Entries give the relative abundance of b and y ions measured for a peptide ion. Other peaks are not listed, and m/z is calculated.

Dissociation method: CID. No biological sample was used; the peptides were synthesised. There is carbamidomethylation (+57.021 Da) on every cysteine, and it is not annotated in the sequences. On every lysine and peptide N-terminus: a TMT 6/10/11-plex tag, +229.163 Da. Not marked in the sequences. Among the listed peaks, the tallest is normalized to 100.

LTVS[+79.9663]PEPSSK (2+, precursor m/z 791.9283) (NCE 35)
343.254; 7 (b1),
376.276; 9 (y1),
444.302; 7 (b2),
463.308; 3 (y2),
543.370; 13 (b3),
620.805; 1 (y9++),
647.393; 50 (y4),
710.369; 4 (b4),
776.435; 4 (y5),
873.488; 100 (y6),
936.464; 16 (b6),
1040.486; 6 (y7),
1139.555; 3 (y8),
1240.602; 3 (y9)

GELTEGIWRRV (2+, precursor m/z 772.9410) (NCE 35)
274.187; 2 (y2),
416.234; 7 (b2),
430.288; 2 (y3),
458.262; 7 (y7++),
529.318; 3 (b3),
565.327; 4 (y9++),
629.849; 1 (y10++),
630.366; 3 (b4),
636.351; 8 (b9++),
714.401; 100 (b10++),
729.452; 3 (y5),
786.473; 15 (y6),
816.430; 2 (b6),
929.514; 4 (b7),
1115.593; 2 (b8),
1129.648; 3 (y9),
1271.695; 7 (b9)

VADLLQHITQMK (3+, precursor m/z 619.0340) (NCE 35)
329.239; 1 (b1),
376.276; 17 (y1),
425.257; 4 (y5++),
493.786; 17 (y6++),
503.798; 100 (b7++),
507.316; 18 (y2),
515.303; 15 (b3),
557.816; 4 (y7++),
560.340; 56 (b8++),
610.864; 9 (b9++),
628.387; 8 (b4),
635.375; 15 (y3),
670.900; 8 (y9++),
674.893; 17 (b10++),
736.422; 87 (y4),
740.413; 9 (b11++),
741.471; 12 (b5),
763.932; 4 (y11++),
849.507; 23 (y5),
869.529; 40 (b6),
986.565; 3 (y6),
1006.588; 3 (b7)

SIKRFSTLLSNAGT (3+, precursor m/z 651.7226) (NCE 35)
545.860; 5 (b5++),
583.812; 30 (y11++),
589.377; 2 (b6++),
639.900; 9 (b7++),
696.442; 19 (b8++),
752.984; 33 (b9++),
787.544; 16 (b3),
796.500; 26 (b10++),
853.522; 70 (b11++),
889.040; 100 (b12++),
917.551; 84 (b13++)